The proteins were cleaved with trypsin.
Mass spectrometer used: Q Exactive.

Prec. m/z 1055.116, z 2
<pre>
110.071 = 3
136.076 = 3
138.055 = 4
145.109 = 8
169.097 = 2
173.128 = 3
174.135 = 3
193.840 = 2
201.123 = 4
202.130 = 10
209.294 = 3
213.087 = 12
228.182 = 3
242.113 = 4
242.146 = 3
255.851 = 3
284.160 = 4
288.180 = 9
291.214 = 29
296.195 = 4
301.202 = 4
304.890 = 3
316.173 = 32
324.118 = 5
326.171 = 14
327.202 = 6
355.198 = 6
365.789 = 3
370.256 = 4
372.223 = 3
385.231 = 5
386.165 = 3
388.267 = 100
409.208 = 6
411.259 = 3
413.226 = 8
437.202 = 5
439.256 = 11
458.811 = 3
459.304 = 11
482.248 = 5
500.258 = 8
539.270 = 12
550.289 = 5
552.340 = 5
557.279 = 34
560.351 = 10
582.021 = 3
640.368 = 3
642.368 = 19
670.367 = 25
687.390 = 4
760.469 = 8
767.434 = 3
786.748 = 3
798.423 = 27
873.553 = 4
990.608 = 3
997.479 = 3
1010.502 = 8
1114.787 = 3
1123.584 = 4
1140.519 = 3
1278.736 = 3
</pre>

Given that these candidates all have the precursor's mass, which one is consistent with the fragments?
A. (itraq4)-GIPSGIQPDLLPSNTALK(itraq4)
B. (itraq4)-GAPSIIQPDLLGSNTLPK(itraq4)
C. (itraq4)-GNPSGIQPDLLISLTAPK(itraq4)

Answer: C
Matching the b and y ions to the spectrum gives 2 for A, 3 for B and 15 for C.

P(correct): 0.99
Peak assignments:
291.214: y1
388.267: y2
459.304: y3
560.351: y4
760.469: y6
873.553: y7
202.130: b1
316.173: b2
413.226: b3
500.258: b4
557.279: b5
670.367: b6
798.423: b7
1010.502: b9
1123.584: b10
370.256: y2-H2O
482.248: b4-H2O
539.270: b5-H2O
174.135: a1
288.180: a2
385.231: a3
642.368: a6
169.097: internal AP
173.128: internal IS-CO
201.123: internal IS
213.087: internal PD
242.113: internal PSG
326.171: internal PDL
355.198: internal PSGI
439.256: internal PDLL
552.340: internal PDLLI
145.109: whole tag